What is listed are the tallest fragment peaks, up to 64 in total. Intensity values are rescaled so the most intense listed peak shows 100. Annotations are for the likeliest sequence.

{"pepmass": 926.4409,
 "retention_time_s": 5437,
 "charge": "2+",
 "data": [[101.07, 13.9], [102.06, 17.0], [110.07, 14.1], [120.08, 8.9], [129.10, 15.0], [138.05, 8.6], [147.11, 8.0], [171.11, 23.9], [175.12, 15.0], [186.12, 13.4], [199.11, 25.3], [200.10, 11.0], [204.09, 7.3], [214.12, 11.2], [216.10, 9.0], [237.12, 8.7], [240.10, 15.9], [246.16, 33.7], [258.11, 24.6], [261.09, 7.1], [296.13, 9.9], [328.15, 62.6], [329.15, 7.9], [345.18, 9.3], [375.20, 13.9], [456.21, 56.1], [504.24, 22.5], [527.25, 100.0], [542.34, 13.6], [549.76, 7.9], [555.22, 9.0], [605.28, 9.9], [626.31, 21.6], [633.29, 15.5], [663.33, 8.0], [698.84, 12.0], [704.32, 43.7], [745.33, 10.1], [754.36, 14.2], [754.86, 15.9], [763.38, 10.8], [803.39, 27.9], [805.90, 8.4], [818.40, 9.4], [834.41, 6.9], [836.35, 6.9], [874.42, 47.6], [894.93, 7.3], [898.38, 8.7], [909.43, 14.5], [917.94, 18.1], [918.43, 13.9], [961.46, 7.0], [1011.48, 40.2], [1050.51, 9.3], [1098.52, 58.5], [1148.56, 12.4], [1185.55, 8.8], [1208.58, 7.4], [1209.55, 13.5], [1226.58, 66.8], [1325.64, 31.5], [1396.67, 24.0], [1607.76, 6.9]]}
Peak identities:
175.12: y1
246.16: y2
375.20: y3
504.24: y4
633.29: y5
704.32: y6
803.39: y7
874.42: y8
1011.48: y9
1098.52: y10
549.76: y10^2
1226.58: y11
1325.64: y12
663.33: y12^2
1396.67: y13
698.84: y13^2
199.11: b2
328.15: b3
456.21: b4
527.25: b5
626.31: b6
1148.56: b11
1208.58: y11-H2O
1209.55: y11-NH3
605.28: y11-NH3^2
818.40: y15-H2O^2
171.11: a2
917.94: parent-NH3^2
200.10: int(QA)
216.10: int(QS)
240.10: int(EQ-H2O)
258.11: int(EQ)
296.13: int(SHA)
329.15: int(EQA)
101.07: Imm-Q
102.06: Imm-E
110.07: Imm-H
Candidate peptides:
  [Formyl]-GIEQAVQSHAVAEEEAR (high)
Mods: formylation on the N-terminus; Mass error: -4.7 ppm; Bond coverage: 15 of 16; Precursor neutral mass: 1850.867 Da; Residues the ladder does not order: G1-I2

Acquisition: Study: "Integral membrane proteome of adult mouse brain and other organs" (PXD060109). Sample species: Mus musculus. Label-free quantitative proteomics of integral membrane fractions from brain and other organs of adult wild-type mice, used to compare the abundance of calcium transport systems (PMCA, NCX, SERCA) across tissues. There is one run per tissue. The sample: genotype: wild type; material: spleen; extract: integral membrane fraction (carbonate-extracted); time: adult. The digesting enzyme was trypsin.